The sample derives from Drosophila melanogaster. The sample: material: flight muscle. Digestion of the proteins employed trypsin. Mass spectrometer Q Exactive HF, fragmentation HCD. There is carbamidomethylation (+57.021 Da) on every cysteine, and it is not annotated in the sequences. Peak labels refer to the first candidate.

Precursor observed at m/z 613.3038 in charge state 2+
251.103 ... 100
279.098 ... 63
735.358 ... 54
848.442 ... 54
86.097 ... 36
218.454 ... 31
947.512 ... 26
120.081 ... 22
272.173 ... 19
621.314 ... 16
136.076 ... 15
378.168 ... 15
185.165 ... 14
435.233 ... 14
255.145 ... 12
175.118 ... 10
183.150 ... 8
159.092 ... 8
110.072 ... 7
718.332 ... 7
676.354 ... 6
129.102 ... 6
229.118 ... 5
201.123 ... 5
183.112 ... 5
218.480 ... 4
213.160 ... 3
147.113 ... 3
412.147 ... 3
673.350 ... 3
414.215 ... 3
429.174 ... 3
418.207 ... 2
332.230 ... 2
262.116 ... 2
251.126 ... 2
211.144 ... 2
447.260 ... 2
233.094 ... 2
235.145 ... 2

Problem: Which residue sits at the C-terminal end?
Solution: The residue is arginine (R).

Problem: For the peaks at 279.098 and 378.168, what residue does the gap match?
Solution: A gap of 99.070 fits valine (V), residue mass 99.068.

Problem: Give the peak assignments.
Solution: 175.118 [y1], 272.173 [y2], 435.233 [y3], 621.314 [y4], 735.358 [y5], 848.442 [y6], 947.512 [y7], 279.098 [b2], 378.168 [b3], 255.145 [y2-17], 418.207 [y3-17], 718.332 [y5-17], 251.103 [a2], 185.165 [VI-28 internal], 213.160 [VI internal], 414.215 [INW internal], 86.097 [immonium L/I], 136.076 [immonium Y], 159.092 [immonium W]

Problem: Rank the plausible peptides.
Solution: DYVINWYPR
Certainty: secure

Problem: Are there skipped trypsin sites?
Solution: No missed sites.

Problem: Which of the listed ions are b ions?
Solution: b2 and b3.